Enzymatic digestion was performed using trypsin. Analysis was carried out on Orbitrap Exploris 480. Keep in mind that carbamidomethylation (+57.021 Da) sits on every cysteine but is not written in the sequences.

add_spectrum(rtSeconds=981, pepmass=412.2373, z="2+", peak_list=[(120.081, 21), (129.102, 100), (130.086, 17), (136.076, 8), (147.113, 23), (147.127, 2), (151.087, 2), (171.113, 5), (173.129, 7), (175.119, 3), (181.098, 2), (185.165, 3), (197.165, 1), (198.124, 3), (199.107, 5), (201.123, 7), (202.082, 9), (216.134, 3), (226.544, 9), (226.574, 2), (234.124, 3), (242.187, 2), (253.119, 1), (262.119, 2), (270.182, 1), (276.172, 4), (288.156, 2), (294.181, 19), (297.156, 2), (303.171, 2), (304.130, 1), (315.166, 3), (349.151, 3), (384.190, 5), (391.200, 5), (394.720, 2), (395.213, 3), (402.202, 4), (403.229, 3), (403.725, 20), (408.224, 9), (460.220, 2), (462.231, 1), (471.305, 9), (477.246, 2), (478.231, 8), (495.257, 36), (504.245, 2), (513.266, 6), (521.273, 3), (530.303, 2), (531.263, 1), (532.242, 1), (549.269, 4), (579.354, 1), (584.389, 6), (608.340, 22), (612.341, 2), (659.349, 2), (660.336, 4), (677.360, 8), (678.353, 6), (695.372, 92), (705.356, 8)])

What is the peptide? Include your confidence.
  KSISNFK [secure]

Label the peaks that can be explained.
m/z 129.102: y1-18
m/z 695.372: y6
m/z 495.257: y4
m/z 147.113: y1
m/z 608.340: y5
m/z 120.081: immonium F
m/z 403.725: precursor-17^2
m/z 294.181: y2
m/z 130.086: y1-17
m/z 408.224: y3
m/z 202.082: int. SN
m/z 478.231: y4-17
m/z 677.360: b6
m/z 201.123: int. SI
m/z 173.129: int. SI-28
m/z 513.266: b5-17
m/z 199.107: b2-17
m/z 391.200: y3-17
m/z 276.172: y2-18
m/z 660.336: b6-17
m/z 198.124: b2-18
m/z 234.124: int. NF-28
m/z 216.134: b2
m/z 315.166: int. ISN
m/z 349.151: int. SNF
m/z 403.229: precursor-18^2
m/z 288.156: int. SIS
m/z 477.246: y4-18
m/z 659.349: b6-18
m/z 262.119: int. NF
m/z 297.156: int. ISN-18
m/z 462.231: int. ISNF